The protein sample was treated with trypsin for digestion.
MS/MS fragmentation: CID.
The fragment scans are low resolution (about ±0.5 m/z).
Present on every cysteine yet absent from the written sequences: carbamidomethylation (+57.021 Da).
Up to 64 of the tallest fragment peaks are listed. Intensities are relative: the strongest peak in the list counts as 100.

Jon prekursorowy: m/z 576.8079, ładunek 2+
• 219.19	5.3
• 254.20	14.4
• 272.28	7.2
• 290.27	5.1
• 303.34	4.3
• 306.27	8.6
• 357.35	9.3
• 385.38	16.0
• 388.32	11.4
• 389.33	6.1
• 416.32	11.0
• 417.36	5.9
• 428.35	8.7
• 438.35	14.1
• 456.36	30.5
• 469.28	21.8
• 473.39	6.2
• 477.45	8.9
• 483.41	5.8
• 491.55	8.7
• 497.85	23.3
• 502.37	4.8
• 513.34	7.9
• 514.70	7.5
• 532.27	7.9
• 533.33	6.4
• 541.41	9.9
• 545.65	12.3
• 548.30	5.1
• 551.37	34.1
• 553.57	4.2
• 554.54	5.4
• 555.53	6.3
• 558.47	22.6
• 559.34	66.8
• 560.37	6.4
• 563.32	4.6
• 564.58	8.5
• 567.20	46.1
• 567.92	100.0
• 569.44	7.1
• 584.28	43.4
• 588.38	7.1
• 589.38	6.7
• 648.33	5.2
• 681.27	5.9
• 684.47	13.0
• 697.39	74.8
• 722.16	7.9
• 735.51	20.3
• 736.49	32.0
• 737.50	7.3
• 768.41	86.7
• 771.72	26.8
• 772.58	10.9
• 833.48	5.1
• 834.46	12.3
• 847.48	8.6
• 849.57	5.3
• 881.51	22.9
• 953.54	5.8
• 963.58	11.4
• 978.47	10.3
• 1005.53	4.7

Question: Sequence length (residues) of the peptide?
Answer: Residues: 10.

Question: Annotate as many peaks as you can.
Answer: y2 +MR 306.27, y3 +Y 469.28, y4 +D 584.28, y5 +L 697.39, y6 +A 768.41, y7 +L 881.51, y8++ +L 497.85, y9++ +T 548.30, b3 +GTL 272.28, b4 +L 385.38, b5 +A 456.36, b6 +L 569.44, b7 +D 684.47, b8 +Y 847.48, b9 +M 978.47, b3-H2O 254.20, b5-H2O 438.35, b6-H2O 551.37, a4 357.35, a5 428.35, a6 541.41, precursor-H2O++ 567.92

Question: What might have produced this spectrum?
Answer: GTLLALDYMR
Confidence: 99%